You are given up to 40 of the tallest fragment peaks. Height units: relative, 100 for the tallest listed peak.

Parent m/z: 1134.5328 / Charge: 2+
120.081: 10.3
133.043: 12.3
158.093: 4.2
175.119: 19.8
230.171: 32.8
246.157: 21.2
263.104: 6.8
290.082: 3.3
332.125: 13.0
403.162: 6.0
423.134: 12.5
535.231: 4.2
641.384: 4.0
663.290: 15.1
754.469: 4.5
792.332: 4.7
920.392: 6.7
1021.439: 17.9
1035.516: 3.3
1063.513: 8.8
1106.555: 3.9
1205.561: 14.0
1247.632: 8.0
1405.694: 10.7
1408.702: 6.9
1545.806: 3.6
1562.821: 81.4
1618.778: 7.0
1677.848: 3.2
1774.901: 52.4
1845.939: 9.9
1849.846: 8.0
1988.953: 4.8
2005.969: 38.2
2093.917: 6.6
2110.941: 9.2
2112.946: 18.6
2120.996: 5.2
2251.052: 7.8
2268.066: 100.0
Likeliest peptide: FDC[Carbamidomethyl]APDK[TMT6plex]AITQEQC[Carbamidomethyl]EAR
Probability: 99%
Other candidates: none close
PTMs: carbamidomethylation on C3, a TMT 6/10/11-plex tag on K7 and carbamidomethylation on C14
Calculated monoisotopic mass: 2267.0514 Da
Share of listed intensity explained: 84%
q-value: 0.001
Observed mass: 2267.051 Da
Residues whose order the peaks leave open: A8-I9, C14-E15
Explained peaks: {"immonium F": 120.081, "immonium C(cam)": 133.043, "y1-NH3": 158.093, "y1": 175.119, "cleaved tag": 230.171, "y2": 246.157, "b2": 263.104, "internal C[Carbamidomethyl]E": 290.082, "b3": 423.134, "y4": 535.231, "internal APDK[TMT6plex]": 641.384, "y5": 663.290, "internal PDK[TMT6plex]AI": 754.469, "y6": 792.332, "y7": 920.392, "y8": 1021.439, "a7": 1035.516, "b7": 1063.513, "y10": 1205.561, "b9": 1247.632, "y11-NH3": 1545.806, "y11": 1562.821, "y12": 1677.848, "y13": 1774.901, "y14": 1845.939, "y15-NH3": 1988.953, "y15": 2005.969, "y16": 2120.996, "precursor": 2268.066}

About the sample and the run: This sample is of Homo sapiens origin. Conditions of this sample: strain: iPSC line with NKX2-1 GFP and SFTPC tdTomato reporters; material: iPSC-derived alveolar epithelial type 2 cells; genotype: doxycycline-inducible KRAS G12D in AAVS1; extract: whole proteome; tmt mix: doxycycline vs vehicle. Digestion of the proteins employed trypsin. MS used: Q Exactive HF-X. Note that fragments of known charge are reported as if singly charged.